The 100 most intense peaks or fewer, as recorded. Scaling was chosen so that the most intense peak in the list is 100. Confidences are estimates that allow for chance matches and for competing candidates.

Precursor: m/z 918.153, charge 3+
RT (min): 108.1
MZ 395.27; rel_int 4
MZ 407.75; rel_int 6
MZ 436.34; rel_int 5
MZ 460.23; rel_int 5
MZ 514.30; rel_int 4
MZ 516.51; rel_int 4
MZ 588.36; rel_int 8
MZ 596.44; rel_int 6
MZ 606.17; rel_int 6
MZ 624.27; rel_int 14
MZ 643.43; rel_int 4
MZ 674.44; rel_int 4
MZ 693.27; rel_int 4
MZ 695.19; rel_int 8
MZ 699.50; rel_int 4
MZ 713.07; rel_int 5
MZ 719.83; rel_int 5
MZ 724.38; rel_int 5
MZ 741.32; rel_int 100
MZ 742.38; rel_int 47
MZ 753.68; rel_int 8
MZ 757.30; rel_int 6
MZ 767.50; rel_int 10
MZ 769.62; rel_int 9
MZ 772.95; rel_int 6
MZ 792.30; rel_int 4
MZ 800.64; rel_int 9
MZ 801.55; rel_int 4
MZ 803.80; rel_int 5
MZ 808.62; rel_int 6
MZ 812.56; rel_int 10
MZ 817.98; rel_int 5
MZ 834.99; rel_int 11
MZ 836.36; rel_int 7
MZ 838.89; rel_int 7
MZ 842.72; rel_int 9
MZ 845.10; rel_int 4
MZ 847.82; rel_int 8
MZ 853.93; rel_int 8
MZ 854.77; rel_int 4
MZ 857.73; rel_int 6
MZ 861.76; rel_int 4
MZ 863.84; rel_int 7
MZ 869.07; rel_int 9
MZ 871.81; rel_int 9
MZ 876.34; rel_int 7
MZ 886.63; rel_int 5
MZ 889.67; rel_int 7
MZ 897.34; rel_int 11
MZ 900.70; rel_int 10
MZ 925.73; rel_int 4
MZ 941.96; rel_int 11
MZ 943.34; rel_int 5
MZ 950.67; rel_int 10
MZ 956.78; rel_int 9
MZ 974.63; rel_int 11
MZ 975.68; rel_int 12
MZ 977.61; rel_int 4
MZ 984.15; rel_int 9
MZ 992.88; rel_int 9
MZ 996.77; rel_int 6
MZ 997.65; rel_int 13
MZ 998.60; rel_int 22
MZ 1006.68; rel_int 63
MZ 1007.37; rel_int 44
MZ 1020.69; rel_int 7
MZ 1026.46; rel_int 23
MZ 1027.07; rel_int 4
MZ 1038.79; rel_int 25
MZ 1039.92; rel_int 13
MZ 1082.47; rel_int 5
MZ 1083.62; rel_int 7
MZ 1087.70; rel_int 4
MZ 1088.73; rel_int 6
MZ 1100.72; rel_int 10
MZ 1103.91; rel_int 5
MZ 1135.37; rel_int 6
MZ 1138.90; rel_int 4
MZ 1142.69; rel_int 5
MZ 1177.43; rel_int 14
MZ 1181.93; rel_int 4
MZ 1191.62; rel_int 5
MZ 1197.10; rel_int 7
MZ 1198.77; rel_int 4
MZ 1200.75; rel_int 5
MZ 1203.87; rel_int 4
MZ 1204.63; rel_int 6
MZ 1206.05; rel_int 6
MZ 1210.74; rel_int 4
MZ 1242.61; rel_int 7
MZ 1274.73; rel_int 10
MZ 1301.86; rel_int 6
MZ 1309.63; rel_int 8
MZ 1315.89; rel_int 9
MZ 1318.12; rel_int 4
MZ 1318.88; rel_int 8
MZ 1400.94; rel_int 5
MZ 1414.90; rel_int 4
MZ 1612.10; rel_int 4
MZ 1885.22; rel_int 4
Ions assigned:
741.32: y_8
1100.72: y_11
699.50: b_6
812.56: b_7
925.73: b_8
1038.79: b_9
1210.74: b_11
900.70: b_16++
1006.68: b_18++
1020.69: b_9-H2O
767.50: b_14-H2O++
997.65: b_18-H2O++
1309.63: b_25-H2O++ or b_25-NH3++
742.38: y_8 isotope
1039.92: b_9 isotope
Match: ITKLDQILLN[Deamidated]GNNITM[Oxidation]LVPGGEGPEV, probability 75% or ITKLDQILLNGNN[Deamidated]ITM[Oxidation]LVPGGEGPEV, probability 5% or ITKLDQILLNGN[Deamidated]NITM[Oxidation]LVPGGEGPEV, probability 5%
The peaks do not settle the modification site.
From protein: U6 snRNA-associated Sm-like protein LSm5 (LSM5, Q9Y4Y9)
Precursor neutral mass: 2751.437 Da

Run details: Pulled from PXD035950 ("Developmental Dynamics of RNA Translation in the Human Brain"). The sample under study is from Homo sapiens. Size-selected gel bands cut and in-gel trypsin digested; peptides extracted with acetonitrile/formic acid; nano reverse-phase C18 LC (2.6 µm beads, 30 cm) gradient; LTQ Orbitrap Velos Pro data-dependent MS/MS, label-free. Experimental condition: material: neurons. Proteolysis: trypsin. Which instrument and fragmentation? LTQ Orbitrap Velos and CID. Fragments were measured at unit resolution, so match them within 0.5 m/z.